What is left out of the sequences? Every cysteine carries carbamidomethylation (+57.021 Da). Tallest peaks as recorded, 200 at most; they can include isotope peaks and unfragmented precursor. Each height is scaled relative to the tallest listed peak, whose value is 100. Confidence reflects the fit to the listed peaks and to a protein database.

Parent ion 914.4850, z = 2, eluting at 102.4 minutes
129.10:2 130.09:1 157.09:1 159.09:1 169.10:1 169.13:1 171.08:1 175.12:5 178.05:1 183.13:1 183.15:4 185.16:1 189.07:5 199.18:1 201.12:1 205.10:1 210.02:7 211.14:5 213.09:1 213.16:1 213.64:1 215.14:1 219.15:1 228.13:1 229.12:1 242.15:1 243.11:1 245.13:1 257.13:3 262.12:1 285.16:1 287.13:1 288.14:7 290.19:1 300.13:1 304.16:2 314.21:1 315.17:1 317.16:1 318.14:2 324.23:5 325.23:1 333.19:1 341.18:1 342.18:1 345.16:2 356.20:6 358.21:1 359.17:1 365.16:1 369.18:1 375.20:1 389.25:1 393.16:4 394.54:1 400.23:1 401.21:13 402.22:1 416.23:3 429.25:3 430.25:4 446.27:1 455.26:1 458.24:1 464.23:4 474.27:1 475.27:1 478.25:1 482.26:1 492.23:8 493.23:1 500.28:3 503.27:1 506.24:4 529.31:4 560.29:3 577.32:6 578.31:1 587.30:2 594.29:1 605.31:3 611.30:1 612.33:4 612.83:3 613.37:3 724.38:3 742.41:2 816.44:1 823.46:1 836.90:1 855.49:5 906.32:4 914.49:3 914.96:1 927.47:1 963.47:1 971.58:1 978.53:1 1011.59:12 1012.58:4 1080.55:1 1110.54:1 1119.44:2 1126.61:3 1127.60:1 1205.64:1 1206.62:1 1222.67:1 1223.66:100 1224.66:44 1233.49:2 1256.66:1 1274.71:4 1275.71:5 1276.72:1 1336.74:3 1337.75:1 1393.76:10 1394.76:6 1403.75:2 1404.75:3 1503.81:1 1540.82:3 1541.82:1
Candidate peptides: {"GMVFGIPDGVLELVPQ[Deamidated]R": "confident, 99%"}
Monoisotopic mass: 1826.9601 Da; Matched intensity: 67%; Cleavages seen: 14 of 16; Protein's organism: Homo sapiens
Fragment assignments: y1 175.12 | IP-CO internal 183.15 | VL-CO internal 185.16 | b2 189.07 | FG internal 205.10 | IP internal 211.14 | PD internal 213.09 | VL internal 213.16 | y2-NH3 287.13 | b3 288.14 | y2 304.16 | PDGV internal 369.18 | y3 401.21 | y3 13C 402.22 | a5 464.23 | PDGVL internal 482.26 | b5 492.23 | b5 13C 493.23 | y4 500.28 | a6 577.32 | b6-H2O 587.30 | b6 605.31 | PDGVLE internal 611.30 | y11^2+ 612.33 | y11^2+ 13C 612.83 | y5 613.37 | y6 742.41 | y7 855.49 | y9 1011.59 | y10 1126.61 | y10 13C 1127.60 | y11-NH3 1206.62 | y11 1223.66 | y11 13C 1224.66 | y12 1336.74 | y13 1393.76 | y13 13C 1394.76 | y14 1540.82 | y14 13C 1541.82

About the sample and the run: Sample: Homo sapiens. Sample conditions: material: lung tissue; clinical group: adjacent non-malignant lung tissue; method: nanoLC-MS/MS, Q Exactive Plus, data-dependent, label-free. The enzyme used for digestion was trypsin. Method used for fragmentation: HCD.